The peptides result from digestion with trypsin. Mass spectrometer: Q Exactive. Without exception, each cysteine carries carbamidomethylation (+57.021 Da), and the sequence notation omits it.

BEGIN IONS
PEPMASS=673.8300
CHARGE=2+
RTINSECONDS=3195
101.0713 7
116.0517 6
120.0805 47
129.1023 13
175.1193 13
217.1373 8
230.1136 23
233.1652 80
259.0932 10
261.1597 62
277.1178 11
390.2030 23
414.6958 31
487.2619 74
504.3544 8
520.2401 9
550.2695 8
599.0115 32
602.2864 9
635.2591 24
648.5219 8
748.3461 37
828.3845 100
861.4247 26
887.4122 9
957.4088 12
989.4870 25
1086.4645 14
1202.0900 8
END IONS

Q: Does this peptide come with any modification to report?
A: No, none to report.

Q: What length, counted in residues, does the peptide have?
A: Peptide length = 12 residues.

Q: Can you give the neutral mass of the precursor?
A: The expression (m/z − 1.00728) × 2 evaluates to 1345.645 Da.

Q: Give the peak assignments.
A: 101.0713 is a2, 175.1193 is y1, 230.1136 is b3, 520.2401 is y4, 550.2695 is y9-H2O(2+), 635.2591 is y5, 748.3461 is y6, 861.4247 is y7, 989.4870 is y8

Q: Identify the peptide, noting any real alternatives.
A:
1) GATQQILDESER (99%)
Apparently also in the isolation window: IFEEPEDPQSR (2+), giving 261.1597 is b2, 390.2030 is b3, 487.2619 is y4, 602.2864 is y5, 828.3845 is y7, 1086.4645 is y9